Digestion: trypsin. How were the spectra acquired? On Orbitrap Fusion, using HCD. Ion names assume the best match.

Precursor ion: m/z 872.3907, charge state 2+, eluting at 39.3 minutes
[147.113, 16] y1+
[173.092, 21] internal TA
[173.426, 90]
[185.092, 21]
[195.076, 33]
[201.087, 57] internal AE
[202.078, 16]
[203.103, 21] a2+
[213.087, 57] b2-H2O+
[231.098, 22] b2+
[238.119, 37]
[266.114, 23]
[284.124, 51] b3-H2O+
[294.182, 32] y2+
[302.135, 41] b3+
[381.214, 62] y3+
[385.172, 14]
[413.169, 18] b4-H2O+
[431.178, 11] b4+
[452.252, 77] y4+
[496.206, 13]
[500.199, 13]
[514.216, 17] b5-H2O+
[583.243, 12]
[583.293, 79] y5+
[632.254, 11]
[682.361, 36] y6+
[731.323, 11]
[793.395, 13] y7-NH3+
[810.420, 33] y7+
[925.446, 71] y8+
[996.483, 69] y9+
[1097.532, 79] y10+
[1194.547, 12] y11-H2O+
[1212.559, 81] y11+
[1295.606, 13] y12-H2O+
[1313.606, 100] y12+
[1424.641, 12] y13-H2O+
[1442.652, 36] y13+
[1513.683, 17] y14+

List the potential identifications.
ETAETDTADQVMASFK (99%)

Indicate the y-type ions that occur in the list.
y1, y2, y3, y4, y5, y6, y7, y8, y9, y10, y11, y12, y13 and y14.

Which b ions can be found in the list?
b2, b3 and b4.

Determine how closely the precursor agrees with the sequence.
We calculate m/z 872.3907, so the error is 0.0 ppm.